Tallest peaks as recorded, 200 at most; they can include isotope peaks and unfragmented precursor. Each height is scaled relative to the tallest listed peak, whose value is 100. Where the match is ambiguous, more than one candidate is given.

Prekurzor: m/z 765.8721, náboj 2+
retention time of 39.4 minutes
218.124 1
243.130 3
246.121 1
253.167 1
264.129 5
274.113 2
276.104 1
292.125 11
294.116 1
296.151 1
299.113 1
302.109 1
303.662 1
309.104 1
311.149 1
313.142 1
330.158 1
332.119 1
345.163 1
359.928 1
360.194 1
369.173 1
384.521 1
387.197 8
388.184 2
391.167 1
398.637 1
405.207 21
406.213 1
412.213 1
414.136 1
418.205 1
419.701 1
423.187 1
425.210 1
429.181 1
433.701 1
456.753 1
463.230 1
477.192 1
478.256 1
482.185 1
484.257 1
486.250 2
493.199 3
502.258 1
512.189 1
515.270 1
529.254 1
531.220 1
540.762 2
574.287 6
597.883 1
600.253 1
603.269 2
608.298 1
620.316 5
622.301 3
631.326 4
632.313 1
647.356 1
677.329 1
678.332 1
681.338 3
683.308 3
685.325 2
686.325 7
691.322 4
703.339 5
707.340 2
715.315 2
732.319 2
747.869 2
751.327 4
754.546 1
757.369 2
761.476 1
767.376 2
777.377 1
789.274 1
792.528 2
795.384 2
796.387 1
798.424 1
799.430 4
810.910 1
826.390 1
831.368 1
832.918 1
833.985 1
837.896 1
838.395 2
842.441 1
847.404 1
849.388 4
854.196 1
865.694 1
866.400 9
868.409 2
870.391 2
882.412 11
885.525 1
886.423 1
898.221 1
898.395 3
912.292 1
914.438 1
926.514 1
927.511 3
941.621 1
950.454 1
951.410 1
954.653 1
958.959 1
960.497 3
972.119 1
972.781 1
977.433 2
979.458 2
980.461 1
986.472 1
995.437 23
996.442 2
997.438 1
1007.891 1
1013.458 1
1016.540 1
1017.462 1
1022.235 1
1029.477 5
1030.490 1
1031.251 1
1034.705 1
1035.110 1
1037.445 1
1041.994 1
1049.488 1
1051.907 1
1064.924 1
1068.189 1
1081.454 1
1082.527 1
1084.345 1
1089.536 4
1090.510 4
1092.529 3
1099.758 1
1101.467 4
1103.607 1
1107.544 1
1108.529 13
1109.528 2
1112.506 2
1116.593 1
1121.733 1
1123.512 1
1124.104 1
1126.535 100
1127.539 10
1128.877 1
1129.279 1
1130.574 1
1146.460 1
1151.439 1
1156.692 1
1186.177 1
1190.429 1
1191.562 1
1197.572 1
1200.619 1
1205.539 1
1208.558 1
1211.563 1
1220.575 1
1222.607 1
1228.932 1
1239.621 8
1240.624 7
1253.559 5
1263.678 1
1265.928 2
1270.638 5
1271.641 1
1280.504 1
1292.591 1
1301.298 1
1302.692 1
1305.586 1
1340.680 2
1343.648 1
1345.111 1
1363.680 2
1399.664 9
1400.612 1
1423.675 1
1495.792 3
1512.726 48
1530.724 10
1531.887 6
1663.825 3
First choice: QYLPFSNKEYEI (99%)
Molecular formula: C72H103N15O22
Theoretical neutral mass: 1529.7402 Da
Precursor error: -6.9 ppm
Intensity explained: 51%
Cleavages seen: 9 of 11
Source protein: Nuclear pore complex protein Nup205 (NUP205, Q92621)
Protein positions: 1096-1107
Taxon: Homo sapiens
Precursor neutral mass: 1529.730 Da
Labelled peaks:
* 681.338 = y5
* 795.384 = y6
* 882.412 = y7
* 1029.477 = y8
* 1126.535 = y9
* 1239.621 = y10
* 620.316 = y10^2+
* 292.125 = b2
* 405.207 = b3
* 502.258 = b4
* 1107.544 = b9
* 1270.638 = b10
* 1399.664 = b11
* 243.130 = y2-H2O
* 777.377 = y6-H2O
* 1108.529 = y9-H2O
* 1222.607 = y10-NH3
* 274.113 = b2-H2O
* 387.197 = b3-H2O
* 388.184 = b3-NH3
* 484.257 = b4-H2O
* 631.326 = b5-H2O
* 632.313 = b5-NH3
* 960.497 = b8-H2O
* 1089.536 = b9-H2O
* 1090.510 = b9-NH3
* 1253.559 = b10-NH3
* 691.322 = b11-H2O^2+
* 264.129 = a2
* 757.369 = precursor-NH3^2+
* 1530.724 = precursor
* 574.287 = internal PFSNK
* 703.339 = internal PFSNKE
* 406.213 = b3 13C
* 796.387 = y6 13C
* 1030.490 = y8 13C
* 1109.528 = y9-H2O 13C
* 1127.539 = y9 13C
* 1240.624 = y10 13C
* 1271.641 = b10 13C

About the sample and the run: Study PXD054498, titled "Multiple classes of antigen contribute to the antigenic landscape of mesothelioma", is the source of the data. Taxonomy: Homo sapiens. Sample details: material: pleural effusion cells; clinical group: epithelioid malignant pleural mesothelioma; extract: HLA class I peptides (W6/32 immunoprecipitation). Protease: none. Spectrometer: Bruker Daltonics timsTOF series.